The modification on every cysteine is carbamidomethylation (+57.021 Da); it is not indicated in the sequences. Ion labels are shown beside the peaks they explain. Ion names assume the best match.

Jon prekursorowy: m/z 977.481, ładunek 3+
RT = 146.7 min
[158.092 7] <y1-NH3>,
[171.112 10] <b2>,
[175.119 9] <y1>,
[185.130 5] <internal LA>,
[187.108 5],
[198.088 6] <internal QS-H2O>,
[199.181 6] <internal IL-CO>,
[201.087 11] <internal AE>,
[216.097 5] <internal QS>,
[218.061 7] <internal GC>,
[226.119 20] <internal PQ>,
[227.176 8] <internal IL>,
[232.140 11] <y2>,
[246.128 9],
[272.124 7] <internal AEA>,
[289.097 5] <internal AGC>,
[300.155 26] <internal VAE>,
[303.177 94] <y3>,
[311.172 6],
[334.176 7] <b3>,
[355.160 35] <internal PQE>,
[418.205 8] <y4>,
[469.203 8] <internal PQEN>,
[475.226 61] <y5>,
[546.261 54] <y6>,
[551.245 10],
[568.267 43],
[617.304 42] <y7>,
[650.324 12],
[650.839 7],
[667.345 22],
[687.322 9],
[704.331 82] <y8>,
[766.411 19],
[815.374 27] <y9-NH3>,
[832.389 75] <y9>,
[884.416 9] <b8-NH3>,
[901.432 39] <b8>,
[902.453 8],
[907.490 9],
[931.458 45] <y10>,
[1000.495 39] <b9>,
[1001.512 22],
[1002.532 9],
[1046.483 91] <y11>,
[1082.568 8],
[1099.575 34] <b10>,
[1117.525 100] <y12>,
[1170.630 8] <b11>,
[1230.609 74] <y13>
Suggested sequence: GIYPQENVVVAEAGCILADVQSAAGDAGR - 0.99
Matched intensity: 84%
Bond coverage: 19 of 28
From protein: Oxidoreductase, FAD-binding protein (SPO3067, Q5LNY6)
Species: Ruegeria pomeroyi
Measured neutral mass: 2929.421 Da
Order taken from the database: G1-I2, P4-V8, E12-I16

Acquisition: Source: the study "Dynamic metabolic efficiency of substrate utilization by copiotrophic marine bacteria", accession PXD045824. Organisms in this study: Alteromonas macleodii and Ruegeria pomeroyi DSS-3. Sample details: strain: DSS-3; material: cells; medium: acetate. Protein cleavage by trypsin. The data come from Orbitrap Fusion.